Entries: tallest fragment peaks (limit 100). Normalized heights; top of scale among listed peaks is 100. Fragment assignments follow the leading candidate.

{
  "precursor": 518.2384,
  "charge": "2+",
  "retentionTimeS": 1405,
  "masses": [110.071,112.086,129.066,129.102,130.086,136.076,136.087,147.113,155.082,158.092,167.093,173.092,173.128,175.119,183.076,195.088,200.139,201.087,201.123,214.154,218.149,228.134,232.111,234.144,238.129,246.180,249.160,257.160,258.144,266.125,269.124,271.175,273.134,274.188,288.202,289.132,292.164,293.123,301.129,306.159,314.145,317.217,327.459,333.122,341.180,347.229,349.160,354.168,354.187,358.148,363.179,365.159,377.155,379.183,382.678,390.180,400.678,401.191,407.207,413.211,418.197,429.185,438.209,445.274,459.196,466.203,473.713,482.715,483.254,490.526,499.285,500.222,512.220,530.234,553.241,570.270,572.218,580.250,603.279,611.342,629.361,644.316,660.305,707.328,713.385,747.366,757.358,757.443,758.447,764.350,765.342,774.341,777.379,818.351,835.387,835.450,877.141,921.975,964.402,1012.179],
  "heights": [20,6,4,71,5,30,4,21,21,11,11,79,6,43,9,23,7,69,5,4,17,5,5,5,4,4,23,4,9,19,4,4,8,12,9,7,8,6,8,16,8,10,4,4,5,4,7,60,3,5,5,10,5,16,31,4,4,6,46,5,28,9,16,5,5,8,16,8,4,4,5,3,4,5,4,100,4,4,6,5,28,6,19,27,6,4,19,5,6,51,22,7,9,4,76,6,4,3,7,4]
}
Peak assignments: 175.119 (y_1 +R); 306.159 (y_2 +M); 407.207 (y_3 +T); 570.270 (y_4 +Y); 707.328 (y_5 +H); 354.168 (y_5++); 764.350 (y_6 +G); 382.678 (y_6++); 835.387 (y_7 +A); 418.197 (y_7++); 482.715 (y_8++ +E); 201.087 (b_2 +AE); 466.203 (b_5 +AGH); 158.092 (y_1-NH3); 289.132 (y_2-NH3); 390.180 (y_3-NH3); 553.241 (y_4-NH3); 473.713 (y_8-H2O++); 183.076 (b_2-H2O); 173.092 (a_2); 438.209 (a_5); 129.066 (internal AG); 167.093 (internal GH-CO); 195.088 (internal GH); 266.125 (internal AGH); 273.134 (internal HY-CO); 301.129 (internal HY); 358.148 (internal GHY); 429.185 (internal AGHY); 459.196 (internal GHYT); 110.071 (H immonium); 112.086 (R-NH3 immonium); 136.076 (Y immonium)
ID: AEAGHYTMR (0.99)
Molecular formula: C43H66N14O14S | Monoisotopic mass: 1034.4604 Da | Precursor mass error: +1.8 ppm | Intensity explained: 60% | Bonds covered: 8 of 8 | Protein: Platelet-derived growth factor receptor beta (PDGFRB, P09619) | Residues: 389-397 | Taxon: Homo sapiens | Precursor neutral mass: 1034.462 Da

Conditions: Organism: Homo sapiens. Sample details: clinical group: histologically normal; time: adult; material: ovary; extract: basic reversed-phase peptide fractionation; method: basic reversed-phase fractionation, LTQ Orbitrap Elite; fraction: 23. Peptides were fragmented with HCD.